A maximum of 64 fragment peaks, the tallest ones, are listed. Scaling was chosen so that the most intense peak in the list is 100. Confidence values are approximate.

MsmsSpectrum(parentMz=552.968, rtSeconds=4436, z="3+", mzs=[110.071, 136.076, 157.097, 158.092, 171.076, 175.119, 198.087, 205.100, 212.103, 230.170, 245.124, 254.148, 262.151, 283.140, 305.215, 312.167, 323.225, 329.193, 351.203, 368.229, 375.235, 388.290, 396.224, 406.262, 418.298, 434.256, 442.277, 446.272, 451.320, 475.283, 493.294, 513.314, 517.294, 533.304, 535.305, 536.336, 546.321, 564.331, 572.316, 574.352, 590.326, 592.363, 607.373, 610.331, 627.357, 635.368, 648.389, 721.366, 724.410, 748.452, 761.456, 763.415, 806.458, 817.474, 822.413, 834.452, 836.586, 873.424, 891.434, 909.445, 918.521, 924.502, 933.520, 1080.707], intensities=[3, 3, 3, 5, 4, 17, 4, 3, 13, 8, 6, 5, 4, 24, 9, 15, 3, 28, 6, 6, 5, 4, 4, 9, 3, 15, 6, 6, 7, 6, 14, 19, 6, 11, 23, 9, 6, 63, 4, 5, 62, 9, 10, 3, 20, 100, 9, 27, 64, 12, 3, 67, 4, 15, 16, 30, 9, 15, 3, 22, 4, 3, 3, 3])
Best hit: (tmtpro)-TSAALSTMGSAISR
Posterior probability: 0.99
Monoisotopic mass: 1655.8837 Da; Matched intensity: 49%; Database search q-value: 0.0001; Protein match: Tumor protein D54 (Tpd52l2, Q9CYZ2); Precursor neutral mass: 1655.882 Da
Fragment annotation:
- 158.092: y1-NH3
- 175.119: y1
- 245.124: y2-NH3
- 262.151: y2
- 305.215: cleaved tag
- 375.235: y3
- 406.262: b1
- 446.272: y4
- 475.283: b2-H2O
- 493.294: b2
- 533.304: y5
- 536.336: a3
- 546.321: b3-H2O
- 564.331: b3
- 572.316: y6-H2O
- 590.326: y6
- 607.373: a4
- 635.368: b4
- 721.366: y7
- 748.452: b5
- 817.474: b6-H2O
- 822.413: y8
- 891.434: y9-H2O
- 909.445: y9
- 918.521: b7-H2O

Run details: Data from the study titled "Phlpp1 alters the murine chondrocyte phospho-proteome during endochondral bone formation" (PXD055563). Origin (species): Mus musculus. Experimental condition: material: chondrocytes; extract: total protein (unenriched); fraction: 07. Cleavage enzyme: trypsin. The spectra were recorded on Orbitrap Fusion Lumos.